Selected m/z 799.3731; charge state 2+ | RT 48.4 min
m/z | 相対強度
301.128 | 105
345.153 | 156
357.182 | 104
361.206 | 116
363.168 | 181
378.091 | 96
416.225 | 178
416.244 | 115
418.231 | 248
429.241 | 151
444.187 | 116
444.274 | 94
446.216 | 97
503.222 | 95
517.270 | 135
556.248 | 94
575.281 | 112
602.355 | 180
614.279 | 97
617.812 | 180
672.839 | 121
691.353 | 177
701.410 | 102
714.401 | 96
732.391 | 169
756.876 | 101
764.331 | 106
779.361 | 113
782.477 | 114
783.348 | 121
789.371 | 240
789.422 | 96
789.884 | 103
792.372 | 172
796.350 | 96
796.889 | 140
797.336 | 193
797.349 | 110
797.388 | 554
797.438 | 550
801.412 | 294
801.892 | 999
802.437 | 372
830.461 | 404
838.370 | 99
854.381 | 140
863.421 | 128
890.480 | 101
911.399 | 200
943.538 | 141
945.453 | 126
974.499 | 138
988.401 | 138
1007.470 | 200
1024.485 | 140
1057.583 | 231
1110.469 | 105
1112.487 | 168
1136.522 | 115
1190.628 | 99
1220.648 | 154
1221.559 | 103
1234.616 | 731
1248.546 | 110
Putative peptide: GC(+57.02)C(+57.02)YNLEVLAGDVK - 0.90
Modified residues: carbamidomethylation on C2 and carbamidomethylation on C3
Precursor mass error: +2.5 ppm
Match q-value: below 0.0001
Residues whose order the peaks leave open: G1-C3, L9-A10, D12-K14
Peak annotations: {"y3": 361.206, "y4": 418.231, "y6": 602.355, "y7": 701.410, "y8": 830.461, "y9": 943.538, "y10": 1057.583, "y11": 1220.648, "b3": 378.091}

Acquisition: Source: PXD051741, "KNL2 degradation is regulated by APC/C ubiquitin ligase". Sampled organism(s): Arabidopsis thaliana. Sample details: extract: IgG bead affinity purification, in-gel tryptic digest. The enzyme used for digestion was trypsin. Spectra were acquired on maXis.